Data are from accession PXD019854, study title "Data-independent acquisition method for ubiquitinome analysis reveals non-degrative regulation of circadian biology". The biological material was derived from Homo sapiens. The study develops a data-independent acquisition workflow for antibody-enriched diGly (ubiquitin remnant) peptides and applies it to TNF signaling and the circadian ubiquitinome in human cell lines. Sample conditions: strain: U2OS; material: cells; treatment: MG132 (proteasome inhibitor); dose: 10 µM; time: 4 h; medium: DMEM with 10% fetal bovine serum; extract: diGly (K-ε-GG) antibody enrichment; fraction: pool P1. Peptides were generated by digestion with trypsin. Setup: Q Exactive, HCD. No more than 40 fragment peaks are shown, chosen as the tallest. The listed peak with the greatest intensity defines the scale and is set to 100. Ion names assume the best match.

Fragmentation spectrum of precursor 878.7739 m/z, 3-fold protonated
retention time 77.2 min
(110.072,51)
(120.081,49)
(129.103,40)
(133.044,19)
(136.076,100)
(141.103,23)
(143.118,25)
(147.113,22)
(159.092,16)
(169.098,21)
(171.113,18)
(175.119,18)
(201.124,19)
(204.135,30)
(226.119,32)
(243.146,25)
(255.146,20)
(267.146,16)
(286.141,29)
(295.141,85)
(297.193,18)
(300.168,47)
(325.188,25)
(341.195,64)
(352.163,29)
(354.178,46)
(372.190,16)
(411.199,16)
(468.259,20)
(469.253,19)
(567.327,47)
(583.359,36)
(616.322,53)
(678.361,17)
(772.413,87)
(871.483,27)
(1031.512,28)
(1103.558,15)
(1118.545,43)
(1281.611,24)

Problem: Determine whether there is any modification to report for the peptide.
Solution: Yes, this peptide has acetylation on the N-terminus, a diglycine remnant of ubiquitin on K2 and carbamidomethylation on C16.

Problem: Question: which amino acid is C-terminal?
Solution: Lysine (K)

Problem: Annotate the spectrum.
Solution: 147.113: y1 +K, 204.135: y2 +G, 341.195: y3 +H, 469.253: y4 +Q, 616.322: y5 +F, 772.413: y7 +GV, 871.483: y8 +V, 1031.512: y9 +C(+57.02), 1118.545: y10 +S, 1281.611: y11 +Y, 1103.558: y21^2+, 372.190: b2 +(+42.01)-SK(+114.04), 129.103: y1-H2O, 354.178: b2-H2O, 411.199: b3-H2O, 678.361: b6-H2O, 141.103: internal PA-CO, 143.118: internal AV-CO, 169.098: internal PA, 171.113: internal AV, 226.119: internal GPA, 286.141: internal GID, 300.168: internal K(+114.04)G, 325.188: internal GPAV, 468.259: internal K(+114.04)GPA, 110.072: immonium H, 120.081: immonium F, 133.044: immonium C(cam), 136.076: immonium Y

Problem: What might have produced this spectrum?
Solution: (+42.01)-SK(+114.04)GPAVGIDLGTTYSC(+57.02)VGVFQHGK [99%]

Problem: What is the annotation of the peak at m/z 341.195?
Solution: The ion at m/z 341.195 is y3, corresponding to the last 3 residues (HGK), charge 1+.

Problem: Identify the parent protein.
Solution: Heat shock cognate 71 kDa protein (HSPA8, P11142), residues 2 to 25.

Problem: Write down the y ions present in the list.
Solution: y1, y2, y3, y4, y5, y7, y8, y9, y10, y11 and y21.

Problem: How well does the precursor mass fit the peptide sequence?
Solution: Computed m/z 878.7709, giving +3.4 ppm error.